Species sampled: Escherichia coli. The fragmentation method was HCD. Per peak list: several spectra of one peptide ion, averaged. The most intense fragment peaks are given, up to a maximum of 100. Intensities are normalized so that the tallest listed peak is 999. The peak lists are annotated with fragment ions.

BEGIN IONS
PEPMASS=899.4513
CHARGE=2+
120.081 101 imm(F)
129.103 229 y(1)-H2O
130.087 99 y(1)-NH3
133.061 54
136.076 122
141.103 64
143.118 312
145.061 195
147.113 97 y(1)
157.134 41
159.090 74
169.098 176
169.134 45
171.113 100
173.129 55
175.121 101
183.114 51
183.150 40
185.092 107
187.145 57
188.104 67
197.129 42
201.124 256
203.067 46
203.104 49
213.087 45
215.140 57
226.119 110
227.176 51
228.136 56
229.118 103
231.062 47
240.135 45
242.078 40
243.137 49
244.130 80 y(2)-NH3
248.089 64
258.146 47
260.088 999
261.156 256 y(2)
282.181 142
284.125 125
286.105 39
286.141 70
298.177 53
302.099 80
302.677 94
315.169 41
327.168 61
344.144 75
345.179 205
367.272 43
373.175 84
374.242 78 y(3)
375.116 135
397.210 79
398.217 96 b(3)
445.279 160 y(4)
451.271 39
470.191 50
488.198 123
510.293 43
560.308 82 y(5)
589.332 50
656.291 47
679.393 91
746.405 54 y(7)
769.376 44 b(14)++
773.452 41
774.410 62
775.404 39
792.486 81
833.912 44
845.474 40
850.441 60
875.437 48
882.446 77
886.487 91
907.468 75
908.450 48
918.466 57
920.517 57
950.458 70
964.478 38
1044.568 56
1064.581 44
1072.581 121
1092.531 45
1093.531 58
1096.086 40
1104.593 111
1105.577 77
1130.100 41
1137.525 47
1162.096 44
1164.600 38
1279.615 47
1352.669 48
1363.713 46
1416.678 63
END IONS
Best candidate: FHLHDTLGMSVDAINK
Confidence in the match: 90%
Runners-up: none close
Formula: C79H124N22O24S | Calculated mass: 1796.8880 Da | Intensity explained: 16% | Protein match: Acetate kinase (ackA, P0A6A3) | Species: Escherichia coli | Order taken from the database: F1-L3, H4-M9, S10-V11